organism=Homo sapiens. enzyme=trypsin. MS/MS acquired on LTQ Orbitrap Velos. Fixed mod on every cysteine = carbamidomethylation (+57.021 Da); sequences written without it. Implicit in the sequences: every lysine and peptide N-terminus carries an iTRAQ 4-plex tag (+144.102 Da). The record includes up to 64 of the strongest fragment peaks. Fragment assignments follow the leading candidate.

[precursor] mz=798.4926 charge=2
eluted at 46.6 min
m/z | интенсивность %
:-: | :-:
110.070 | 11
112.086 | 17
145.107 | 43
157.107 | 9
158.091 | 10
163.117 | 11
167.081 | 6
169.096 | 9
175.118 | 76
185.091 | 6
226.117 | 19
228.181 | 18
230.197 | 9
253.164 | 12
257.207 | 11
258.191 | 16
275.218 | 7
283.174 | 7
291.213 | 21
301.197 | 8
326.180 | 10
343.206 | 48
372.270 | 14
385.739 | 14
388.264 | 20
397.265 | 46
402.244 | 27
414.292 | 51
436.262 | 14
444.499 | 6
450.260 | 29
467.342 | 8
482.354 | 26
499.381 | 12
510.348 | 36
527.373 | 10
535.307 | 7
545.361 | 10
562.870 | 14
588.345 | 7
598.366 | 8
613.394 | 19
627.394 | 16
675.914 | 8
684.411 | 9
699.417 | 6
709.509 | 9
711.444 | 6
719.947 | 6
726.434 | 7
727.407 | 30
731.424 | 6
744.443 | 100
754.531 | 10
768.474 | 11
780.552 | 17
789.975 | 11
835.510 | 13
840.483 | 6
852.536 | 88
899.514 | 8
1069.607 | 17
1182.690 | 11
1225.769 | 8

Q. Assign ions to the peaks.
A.
112.09	imm R-NH3
145.11	tag ion
157.11	y1-H2O
158.09	y1-NH3
169.10	PA internal
175.12	y1
230.20	a1
258.19	b1
326.18	y3-NH3
343.21	y3
397.27	b2-NH3
402.24	KE internal
414.29	b2
499.38	a3
510.35	b3-NH3
527.37	b3
535.31	y8++
562.87	b7++
598.37	PLDK internal
627.39	b8++
675.91	b9++
726.43	y5-H2O
727.41	PLDKE internal
744.44	y5
789.98	precursor-NH3++
835.51	b6-NH3
852.54	b6
1069.61	y8
1182.69	y9

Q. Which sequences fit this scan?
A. LRLPLDKEPAR (prob. 99%)

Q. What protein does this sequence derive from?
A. Plectin (PLEC, Q15149), residues 1144 to 1154.